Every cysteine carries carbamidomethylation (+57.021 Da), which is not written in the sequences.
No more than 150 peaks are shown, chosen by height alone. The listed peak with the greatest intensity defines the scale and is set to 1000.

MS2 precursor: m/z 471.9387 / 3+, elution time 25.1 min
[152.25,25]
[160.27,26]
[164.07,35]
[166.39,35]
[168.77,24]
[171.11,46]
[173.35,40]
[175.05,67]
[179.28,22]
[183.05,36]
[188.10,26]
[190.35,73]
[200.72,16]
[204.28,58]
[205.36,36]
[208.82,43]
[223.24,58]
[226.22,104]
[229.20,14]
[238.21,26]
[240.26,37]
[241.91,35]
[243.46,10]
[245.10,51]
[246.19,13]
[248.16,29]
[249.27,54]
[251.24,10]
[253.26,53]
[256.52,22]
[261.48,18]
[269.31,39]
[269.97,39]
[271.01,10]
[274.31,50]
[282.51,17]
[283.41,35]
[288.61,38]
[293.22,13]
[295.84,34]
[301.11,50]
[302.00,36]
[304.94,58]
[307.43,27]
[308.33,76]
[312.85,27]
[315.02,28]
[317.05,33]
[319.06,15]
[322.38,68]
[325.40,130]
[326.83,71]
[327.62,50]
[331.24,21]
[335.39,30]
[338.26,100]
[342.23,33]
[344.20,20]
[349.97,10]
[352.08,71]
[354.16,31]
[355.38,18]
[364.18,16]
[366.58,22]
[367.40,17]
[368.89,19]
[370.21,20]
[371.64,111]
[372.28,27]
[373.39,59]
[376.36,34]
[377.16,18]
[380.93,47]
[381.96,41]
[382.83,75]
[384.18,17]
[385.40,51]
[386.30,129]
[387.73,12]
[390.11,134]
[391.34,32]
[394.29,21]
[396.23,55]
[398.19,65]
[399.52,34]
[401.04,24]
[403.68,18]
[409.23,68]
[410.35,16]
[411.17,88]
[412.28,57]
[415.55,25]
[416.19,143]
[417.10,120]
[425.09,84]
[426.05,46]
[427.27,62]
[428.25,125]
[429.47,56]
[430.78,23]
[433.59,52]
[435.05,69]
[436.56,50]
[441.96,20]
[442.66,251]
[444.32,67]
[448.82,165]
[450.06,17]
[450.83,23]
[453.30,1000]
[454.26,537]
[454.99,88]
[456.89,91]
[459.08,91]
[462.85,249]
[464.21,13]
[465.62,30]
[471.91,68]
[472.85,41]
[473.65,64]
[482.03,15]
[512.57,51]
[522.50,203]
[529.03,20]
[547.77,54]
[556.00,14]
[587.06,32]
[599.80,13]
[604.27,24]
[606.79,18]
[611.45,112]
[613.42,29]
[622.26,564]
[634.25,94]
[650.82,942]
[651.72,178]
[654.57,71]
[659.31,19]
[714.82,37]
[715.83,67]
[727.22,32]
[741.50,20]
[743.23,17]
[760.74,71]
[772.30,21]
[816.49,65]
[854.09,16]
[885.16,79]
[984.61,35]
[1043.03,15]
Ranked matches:
1) IGAEVKDGDILVGK: 99%
Mods: none | Theoretical neutral mass: 1412.7875 Da | Cleavages seen: 6 of 13 | Protein: DNA-directed RNA polymerase subunit beta (rpoB, A0A2T5IJE2) | Measured neutral mass: 1412.794 Da | Order taken from the database: A3-E4, V5-K6, D7-I10, L11-G13
Identified fragments:
171.11	b2
416.19	y4
522.50	y10^2+
622.26	y12^2+
634.25	b13^2+
650.82	y13^2+
816.49	y8

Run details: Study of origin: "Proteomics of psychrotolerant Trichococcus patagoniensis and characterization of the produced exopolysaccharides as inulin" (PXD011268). The analysed material came from Trichococcus patagoniensis. Protein cleavage by trypsin. Measured on LTQ Orbitrap (CID). Expect fragment mass errors of up to 0.5 m/z.